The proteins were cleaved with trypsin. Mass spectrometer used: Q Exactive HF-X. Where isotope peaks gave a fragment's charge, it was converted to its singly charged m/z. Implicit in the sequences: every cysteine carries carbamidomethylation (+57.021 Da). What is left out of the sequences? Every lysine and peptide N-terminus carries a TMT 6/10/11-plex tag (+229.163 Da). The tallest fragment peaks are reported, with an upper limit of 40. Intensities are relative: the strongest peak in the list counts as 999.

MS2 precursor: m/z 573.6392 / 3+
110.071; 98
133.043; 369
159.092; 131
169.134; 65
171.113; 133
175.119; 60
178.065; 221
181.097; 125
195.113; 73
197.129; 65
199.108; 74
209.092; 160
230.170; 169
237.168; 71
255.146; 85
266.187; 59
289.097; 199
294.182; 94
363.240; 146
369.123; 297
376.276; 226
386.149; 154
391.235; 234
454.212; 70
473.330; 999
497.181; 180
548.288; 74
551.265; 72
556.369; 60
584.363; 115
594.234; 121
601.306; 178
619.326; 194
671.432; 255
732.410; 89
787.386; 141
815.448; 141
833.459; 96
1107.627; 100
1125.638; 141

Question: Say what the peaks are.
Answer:
| m/z | ion |
|---|---|
| 175.119 | y1 +R |
| 601.306 | y6 |
| 787.386 | y7 +W |
| 548.288 | b4 |
| 619.326 | b5 +A |
| 732.410 | b6 +L |
| 833.459 | b7 +T |
| 255.146 | y2-NH3 |
| 815.448 | b7-H2O |
| 159.092 | imm W |
| 230.170 | tag ion |

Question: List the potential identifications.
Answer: SSGSALTVWGTGNPR
Reliability: secure
Lower-ranked matches: -

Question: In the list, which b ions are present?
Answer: b4, b5, b6 and b7.

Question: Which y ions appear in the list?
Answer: y1, y6 and y7.